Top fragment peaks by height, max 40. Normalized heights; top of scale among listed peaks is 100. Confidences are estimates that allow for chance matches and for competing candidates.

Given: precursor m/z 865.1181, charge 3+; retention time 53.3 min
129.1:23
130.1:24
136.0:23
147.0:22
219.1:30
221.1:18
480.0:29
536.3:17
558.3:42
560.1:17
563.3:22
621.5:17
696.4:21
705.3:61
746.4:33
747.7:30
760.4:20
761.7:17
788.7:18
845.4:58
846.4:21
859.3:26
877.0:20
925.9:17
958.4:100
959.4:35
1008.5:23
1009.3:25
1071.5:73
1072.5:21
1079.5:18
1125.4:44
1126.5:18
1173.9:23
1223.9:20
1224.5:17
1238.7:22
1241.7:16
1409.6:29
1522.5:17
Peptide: FVSNERGGYDINGLILVEREGQK [firm]
Modifications: none | Molecular formula: C113H181N33O37 | Share of listed intensity explained: 76% | Bond coverage: 10 of 22 | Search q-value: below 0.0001 | Neutral mass: 2592.332 Da
Assigned peaks:
129.1:23 [unassigned]
130.1:24 [y1-NH3]
136.0:23 [imm. Y]
147.0:22 [y1]
219.1:30 [a2]
221.1:18 [unassigned]
480.0:29 [y8++]
536.3:17 [y9++]
558.3:42 [unassigned]
560.1:17 [b5-NH3]
563.3:22 [b10++]
621.5:17 [y11++]
696.4:21 [b13-H2O++]
705.3:61 [b13++]
746.4:33 [y6]
747.7:30 [unassigned]
760.4:20 [unassigned]
761.7:17 [b14++]
788.7:18 [unassigned]
845.4:58 [y7]
846.4:21 [y7 iso1]
859.3:26 [prec-H2O+++]
877.0:20 [unassigned]
925.9:17 [unassigned]
958.4:100 [y8]
959.4:35 [y8 iso1]
1008.5:23 [unassigned]
1009.3:25 [y18++]
1071.5:73 [y9]
1072.5:21 [y9 iso1]
1079.5:18 [unassigned]
1125.4:44 [b10]
1126.5:18 [b10 iso1]
1173.9:23 [y21++]
1223.9:20 [y22++ or b22++]
1224.5:17 [unassigned]
1238.7:22 [unassigned]
1241.7:16 [y11]
1409.6:29 [b13]
1522.5:17 [b14]

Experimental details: Protease for the digest: trypsin. Which instrument and fragmentation? Orbitrap Fusion and HCD. Low-resolution MS/MS; allow 0.5 m/z on fragment masses.